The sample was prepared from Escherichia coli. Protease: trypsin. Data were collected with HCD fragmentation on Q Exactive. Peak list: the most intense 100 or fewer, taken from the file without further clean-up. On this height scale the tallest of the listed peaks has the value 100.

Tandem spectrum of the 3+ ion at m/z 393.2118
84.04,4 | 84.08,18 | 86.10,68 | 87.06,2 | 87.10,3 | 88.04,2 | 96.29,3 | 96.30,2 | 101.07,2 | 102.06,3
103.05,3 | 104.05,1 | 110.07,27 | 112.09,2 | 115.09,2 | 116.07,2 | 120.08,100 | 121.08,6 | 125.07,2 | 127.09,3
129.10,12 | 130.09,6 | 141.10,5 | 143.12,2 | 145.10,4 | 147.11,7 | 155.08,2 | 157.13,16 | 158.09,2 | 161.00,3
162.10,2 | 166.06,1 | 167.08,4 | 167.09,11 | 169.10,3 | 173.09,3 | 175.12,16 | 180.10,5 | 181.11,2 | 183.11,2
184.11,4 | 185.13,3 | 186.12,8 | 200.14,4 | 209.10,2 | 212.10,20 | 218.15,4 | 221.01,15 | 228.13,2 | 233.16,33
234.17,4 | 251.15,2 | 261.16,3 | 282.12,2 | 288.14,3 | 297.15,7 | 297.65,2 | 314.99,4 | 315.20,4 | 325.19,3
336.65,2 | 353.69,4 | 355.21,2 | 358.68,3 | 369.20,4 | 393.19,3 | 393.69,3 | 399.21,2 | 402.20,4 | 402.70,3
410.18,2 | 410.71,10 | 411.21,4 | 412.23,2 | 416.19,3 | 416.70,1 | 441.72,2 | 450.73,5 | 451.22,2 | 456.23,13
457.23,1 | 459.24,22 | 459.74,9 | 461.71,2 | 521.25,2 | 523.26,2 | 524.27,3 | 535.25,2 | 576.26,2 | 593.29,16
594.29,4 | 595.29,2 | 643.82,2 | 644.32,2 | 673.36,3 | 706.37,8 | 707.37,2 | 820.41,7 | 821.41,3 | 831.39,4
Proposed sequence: FLPNLHSH[Carbamidomethyl]R 0.90
Modified residues: carbamidomethylation on H8 | Chemical formula: C53H80N18O13 | Share of listed intensity explained: 66% | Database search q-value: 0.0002 | Protein: Large ribosomal subunit protein bL28 (rpmB, P0A7M4) | Protein's organism: Escherichia coli | Measured neutral mass: 1176.614 Da
Annotation:
| m/z | ion |
|---|---|
| 175.12 | y1 |
| 369.20 | y2 |
| 456.23 | y3 |
| 593.29 | y4 |
| 297.15 | y4^2+ |
| 706.37 | y5 |
| 353.69 | y5^2+ |
| 820.41 | y6 |
| 410.71 | y6^2+ |
| 459.24 | y7^2+ |
| 261.16 | b2 |
| 158.09 | y1-17 |
| 576.26 | y4-17 |
| 288.14 | y4-18^2+ |
| 402.20 | y6-17^2+ |
| 450.73 | y7-17^2+ |
| 233.16 | a2 |
| 184.11 | int. PN-28 |
| 200.14 | int. NL-28 |
| 212.10 | int. PN |
| 228.13 | int. NL |
| 251.15 | int. LH |
| 282.12 | int. SH[Carbamidomethyl] |
| 325.19 | int. LPN |
| 86.10 | immonium L/I |
| 87.06 | immonium N |
| 110.07 | immonium H |
| 112.09 | immonium R-17 |
| 120.08 | immonium F |
| 87.10 | immonium L/I 13C |
| 121.08 | immonium F 13C |
| 234.17 | a2 13C |
| 297.65 | y4^2+ 13C |
| 402.70 | y6-17^2+ 13C |
| 411.21 | y6^2+ 13C |
| 451.22 | y7-17^2+ 13C |
| 457.23 | y3 13C |
| 459.74 | y7^2+ 13C |
| 707.37 | y5 13C |
| 821.41 | y6 13C |